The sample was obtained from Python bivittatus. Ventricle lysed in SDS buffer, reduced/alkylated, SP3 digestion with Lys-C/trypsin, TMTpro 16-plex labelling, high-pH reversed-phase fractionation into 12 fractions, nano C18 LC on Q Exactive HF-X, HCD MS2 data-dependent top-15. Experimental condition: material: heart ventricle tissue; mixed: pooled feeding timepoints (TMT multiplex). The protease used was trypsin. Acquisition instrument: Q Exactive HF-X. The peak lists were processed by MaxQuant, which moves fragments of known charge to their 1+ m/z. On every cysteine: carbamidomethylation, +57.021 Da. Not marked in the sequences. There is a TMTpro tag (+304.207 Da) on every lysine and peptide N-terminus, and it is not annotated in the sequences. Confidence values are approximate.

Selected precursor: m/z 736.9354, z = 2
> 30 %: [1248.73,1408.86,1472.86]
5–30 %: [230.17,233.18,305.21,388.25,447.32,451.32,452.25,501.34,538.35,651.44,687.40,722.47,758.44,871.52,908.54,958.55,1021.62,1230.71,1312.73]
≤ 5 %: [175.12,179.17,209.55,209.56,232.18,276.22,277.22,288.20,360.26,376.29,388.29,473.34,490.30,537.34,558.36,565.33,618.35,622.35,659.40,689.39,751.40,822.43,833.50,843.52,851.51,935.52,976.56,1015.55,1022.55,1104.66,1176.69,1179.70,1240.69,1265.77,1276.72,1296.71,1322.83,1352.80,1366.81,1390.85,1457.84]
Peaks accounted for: 451.32: y1 +K, 538.35: y2 +S, 651.44: y3 +L, 722.47: y4 +A, 851.51: y5 +E, 908.54: y6 +G, 1021.62: y7 +I, 452.25: b1 +M(ox), 565.33: b2 +I, 622.35: b3 +G, 751.40: b4 +E, 822.43: b5 +A, 935.52: b6 +L, 1022.55: b7 +S, 833.50: y5-H2O, 501.34: b2-CH4SO, 558.36: b3-CH4SO, 687.40: b4-CH4SO, 758.44: b5-CH4SO, 871.52: b6-CH4SO, 958.55: b7-CH4SO, 537.34: a2, 1472.86: prec, 305.21: intact tag
Potential peptides: {"M(ox)IGEALSK": "high"}
Mods: oxidation on M1; Molecular formula: C52[13C]14H115N11[15N]4O19S; Monoisotopic mass: 1471.8565 Da; Share of listed intensity explained: 34%; Bonds covered: 7 of 7